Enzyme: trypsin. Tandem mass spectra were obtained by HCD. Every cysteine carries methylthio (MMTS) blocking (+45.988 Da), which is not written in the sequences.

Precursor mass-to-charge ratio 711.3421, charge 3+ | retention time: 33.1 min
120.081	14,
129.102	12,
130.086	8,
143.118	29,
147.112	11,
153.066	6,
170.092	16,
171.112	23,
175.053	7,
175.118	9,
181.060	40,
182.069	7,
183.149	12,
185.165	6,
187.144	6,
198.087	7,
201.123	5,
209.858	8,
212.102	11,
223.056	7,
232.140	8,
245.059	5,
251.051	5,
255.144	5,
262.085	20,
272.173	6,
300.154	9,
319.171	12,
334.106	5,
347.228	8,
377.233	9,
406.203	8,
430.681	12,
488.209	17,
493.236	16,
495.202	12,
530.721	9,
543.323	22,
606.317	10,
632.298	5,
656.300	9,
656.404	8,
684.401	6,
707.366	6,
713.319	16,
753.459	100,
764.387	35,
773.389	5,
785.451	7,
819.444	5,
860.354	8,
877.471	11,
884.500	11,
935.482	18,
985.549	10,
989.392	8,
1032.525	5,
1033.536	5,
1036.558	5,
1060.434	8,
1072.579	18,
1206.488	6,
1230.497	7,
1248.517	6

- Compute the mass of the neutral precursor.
  Using (m/z − 1.00728) × 3, the mass is 2131.004 Da.

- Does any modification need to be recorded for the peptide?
  Yes, specifically oxidation on M8.

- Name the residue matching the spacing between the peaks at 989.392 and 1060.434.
  Observed 71.042, residue mass 71.037, matched to alanine (A).

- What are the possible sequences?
  SREDPAGM(ox)EASTMPISALPR
Chance of being right: 99%
Other candidates: nothing close

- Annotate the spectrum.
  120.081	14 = n/a,
129.102	12 = n/a,
130.086	8 = n/a,
143.118	29 = n/a,
147.112	11 = n/a,
153.066	6 = n/a,
170.092	16 = n/a,
171.112	23 = n/a,
175.053	7 = n/a,
175.118	9 = y1,
181.060	40 = n/a,
182.069	7 = n/a,
183.149	12 = n/a,
185.165	6 = n/a,
187.144	6 = n/a,
198.087	7 = n/a,
201.123	5 = int. IS,
209.858	8 = n/a,
212.102	11 = n/a,
223.056	7 = n/a,
232.140	8 = n/a,
245.059	5 = n/a,
251.051	5 = n/a,
255.144	5 = y2-NH3,
262.085	20 = n/a,
272.173	6 = y2,
300.154	9 = n/a,
319.171	12 = n/a,
334.106	5 = int. GM(ox)E,
347.228	8 = n/a,
377.233	9 = y7++,
406.203	8 = n/a,
430.681	12 = b8++,
488.209	17 = b4,
493.236	16 = n/a,
495.202	12 = b9++,
530.721	9 = b10++,
543.323	22 = y5,
606.317	10 = n/a,
632.298	5 = n/a,
656.300	9 = b6,
656.404	8 = y6,
684.401	6 = n/a,
707.366	6 = n/a,
713.319	16 = b7,
753.459	100 = y7,
764.387	35 = n/a,
773.389	5 = n/a,
785.451	7 = n/a,
819.444	5 = n/a,
860.354	8 = b8,
877.471	11 = n/a,
884.500	11 = y8,
935.482	18 = n/a,
985.549	10 = y9,
989.392	8 = b9,
1032.525	5 = n/a,
1033.536	5 = n/a,
1036.558	5 = n/a,
1060.434	8 = b10,
1072.579	18 = y10,
1206.488	6 = n/a,
1230.497	7 = b12-H2O,
1248.517	6 = b12

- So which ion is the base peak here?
  At m/z 753.459 the ion is y7, which denotes the last 7 residues (PISALPR), charge 1+.

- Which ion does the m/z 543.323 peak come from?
  It is y5 at m/z 543.323: the last 5 residues (SALPR), charge 1+.

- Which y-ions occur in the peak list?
  y1, y2, y5, y6, y7, y8, y9 and y10.